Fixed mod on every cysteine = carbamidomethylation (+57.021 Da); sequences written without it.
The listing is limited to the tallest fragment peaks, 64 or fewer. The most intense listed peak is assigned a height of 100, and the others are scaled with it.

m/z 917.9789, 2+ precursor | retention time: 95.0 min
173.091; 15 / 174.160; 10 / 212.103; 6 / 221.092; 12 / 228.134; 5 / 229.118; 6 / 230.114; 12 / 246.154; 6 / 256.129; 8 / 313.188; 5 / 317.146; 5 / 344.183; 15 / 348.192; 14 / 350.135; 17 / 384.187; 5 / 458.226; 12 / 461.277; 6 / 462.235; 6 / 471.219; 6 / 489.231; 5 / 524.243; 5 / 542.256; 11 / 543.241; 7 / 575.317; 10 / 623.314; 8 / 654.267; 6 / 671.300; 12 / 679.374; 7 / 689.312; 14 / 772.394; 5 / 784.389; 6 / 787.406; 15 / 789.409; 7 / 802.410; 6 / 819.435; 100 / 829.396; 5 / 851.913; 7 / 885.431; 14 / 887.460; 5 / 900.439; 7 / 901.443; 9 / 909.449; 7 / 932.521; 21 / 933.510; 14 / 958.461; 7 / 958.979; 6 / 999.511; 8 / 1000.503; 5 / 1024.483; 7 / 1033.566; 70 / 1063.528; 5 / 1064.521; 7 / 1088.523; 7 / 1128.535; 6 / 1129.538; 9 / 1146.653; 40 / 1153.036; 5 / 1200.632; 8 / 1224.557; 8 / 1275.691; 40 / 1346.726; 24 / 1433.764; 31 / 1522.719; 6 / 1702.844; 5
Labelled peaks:
819.44	y7+
1033.57	y9+
1146.65	y10+
1275.69	y11+
1433.76	y13+
1346.73	y12+
932.52	y8+
344.18	int EIT
173.09	b2+
689.31	b7+
885.43	b9-H2O+
348.19	int VTF
230.11	int TQ
671.30	b7-H2O+
542.26	b6-H2O+
623.31	y5+
256.13	b3-H2O+
999.51	b10-NH3+
543.24	b6-NH3+
246.15	y2+
471.22	b5-H2O+
212.10	int TQ-H2O
784.39	b8-H2O+
384.19	b4-H2O+
317.15	int TQS
489.23	b5+
Matches:
#1 TATQSAEITIPVTFEAR (0.99)
Formula: C80H131N21O28; Error: -2.2 ppm; Backbone bonds with an ion: 10 of 16; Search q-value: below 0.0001

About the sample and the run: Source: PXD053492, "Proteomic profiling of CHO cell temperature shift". The sample comes from Cricetulus griseus. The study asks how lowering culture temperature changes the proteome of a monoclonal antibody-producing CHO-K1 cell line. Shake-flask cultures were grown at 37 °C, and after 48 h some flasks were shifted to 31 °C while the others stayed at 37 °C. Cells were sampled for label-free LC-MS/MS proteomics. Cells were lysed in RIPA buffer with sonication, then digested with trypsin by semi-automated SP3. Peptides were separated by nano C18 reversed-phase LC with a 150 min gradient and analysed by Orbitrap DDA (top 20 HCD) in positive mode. Sample conditions: strain: CHO-K1 (monoclonal antibody producing); material: cells; medium: SFM-II; treatment: 37 °C (no shift). Digestion protease: trypsin. Instrument: Orbitrap Eclipse (fragmentation by HCD).